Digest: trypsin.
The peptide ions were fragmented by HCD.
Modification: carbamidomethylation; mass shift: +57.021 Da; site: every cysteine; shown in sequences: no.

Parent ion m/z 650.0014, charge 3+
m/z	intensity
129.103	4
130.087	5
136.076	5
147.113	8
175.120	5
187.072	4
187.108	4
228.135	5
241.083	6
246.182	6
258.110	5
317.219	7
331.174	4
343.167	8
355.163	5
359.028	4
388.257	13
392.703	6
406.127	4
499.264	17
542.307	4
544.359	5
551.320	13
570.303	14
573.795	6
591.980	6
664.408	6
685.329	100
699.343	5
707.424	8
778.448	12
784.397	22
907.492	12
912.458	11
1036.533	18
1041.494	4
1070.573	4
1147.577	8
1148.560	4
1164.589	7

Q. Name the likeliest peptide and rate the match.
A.
  RSSPAADVQEENLYAAVK [99%]

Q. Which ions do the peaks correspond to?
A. 147.113 y1 +K, 246.182 y2 +V, 317.219 y3 +A, 388.257 y4 +A, 551.320 y5 +Y, 664.408 y6 +L, 778.448 y7 +N, 907.492 y8 +E, 1036.533 y9 +E, 1164.589 y10 +Q, 331.174 b3 +RSS, 499.264 b5 +PA, 570.303 b6 +A, 685.329 b7 +D, 343.167 b7^2+, 784.397 b8 +V, 392.703 b8^2+, 912.458 b9 +Q, 1041.494 b10 +E, 699.343 b13^2+ +ENL, 129.103 y1-H2O, 130.087 y1-NH3, 1147.577 y10-NH3, 573.795 y10-H2O^2+, 542.307 a6, 187.072 internal AD, 228.135 internal VQ, 258.110 internal QE, 355.163 internal PAAD, 136.076 immonium Y

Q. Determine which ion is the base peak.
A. The ion at m/z 685.329 is b7, corresponding to the first 7 residues (RSSPAAD), charge 1+.